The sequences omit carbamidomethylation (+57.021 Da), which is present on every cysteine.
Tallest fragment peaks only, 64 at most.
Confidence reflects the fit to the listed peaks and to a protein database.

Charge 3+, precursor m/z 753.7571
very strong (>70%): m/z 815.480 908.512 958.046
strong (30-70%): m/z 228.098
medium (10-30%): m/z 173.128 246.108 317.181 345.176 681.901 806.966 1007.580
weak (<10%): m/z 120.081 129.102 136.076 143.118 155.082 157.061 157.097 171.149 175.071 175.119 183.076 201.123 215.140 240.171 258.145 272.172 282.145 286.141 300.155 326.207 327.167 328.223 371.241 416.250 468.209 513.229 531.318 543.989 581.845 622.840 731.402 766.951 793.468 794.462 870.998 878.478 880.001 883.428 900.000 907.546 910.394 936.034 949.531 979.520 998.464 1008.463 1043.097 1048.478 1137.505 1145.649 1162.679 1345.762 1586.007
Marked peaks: 815.48 = y15²⁺ | 908.51 = y17²⁺ | 958.05 = y18²⁺ | 228.10 = b3-H2O | 246.11 = b3 | 345.18 = b4 | 173.13 = int TV-CO | 317.18 = a4 | 806.97 = y15-NH3²⁺ | 1007.58 = y19²⁺ | 681.90 = y12²⁺ | 175.12 = y1 | 900.00 = y17-NH3²⁺ | 949.53 = y18-NH3²⁺ | 129.10 = int VG-CO | 880.00 = y16²⁺ | 157.06 = b2-H2O | 794.46 = y7-NH3 | 201.12 = int TV | 1145.65 = y10-NH3 | 272.17 = y2 | 327.17 = b4-H2O | 258.15 = int SAV | 175.07 = b2 | 215.14 = int IT | 766.95 = y14²⁺ | 581.85 = y10²⁺ | 907.55 = y8-NH3 | 1345.76 = y12-NH3 | 871.00 = y16-H2O²⁺ | 155.08 = int PG | 371.24 = y3 | 531.32 = y9²⁺ | 157.10 = int VG | 286.14 = int VGE | 1162.68 = y10
Best hit: SSAVVGEPGITVTHLAVNRVPR
Confidence: 99%
PTMs: none
Elemental formula: C98H167N31O30
Calculated monoisotopic mass: 2258.2495 Da
Precursor mass error: -0.0 ppm
Cleavages seen: 13 of 21
Protein: Transketolase (TKT, P29401)
Residues whose order the peaks leave open: G9-I10, T11-V12, H14-R19

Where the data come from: Source species: Homo sapiens. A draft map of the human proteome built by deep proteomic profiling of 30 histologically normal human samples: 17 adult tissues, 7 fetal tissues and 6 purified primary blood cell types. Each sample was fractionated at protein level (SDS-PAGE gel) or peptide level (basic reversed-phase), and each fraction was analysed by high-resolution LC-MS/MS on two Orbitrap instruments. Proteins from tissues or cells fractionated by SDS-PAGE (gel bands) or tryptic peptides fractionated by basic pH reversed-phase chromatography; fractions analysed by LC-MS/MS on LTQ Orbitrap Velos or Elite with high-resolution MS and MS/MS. Sample details: clinical group: histologically normal; time: adult; material: natural killer cells; extract: basic reversed-phase peptide fractionation; method: basic reversed-phase fractionation, LTQ Orbitrap Elite; fraction: 16. Fragmentation mode: HCD.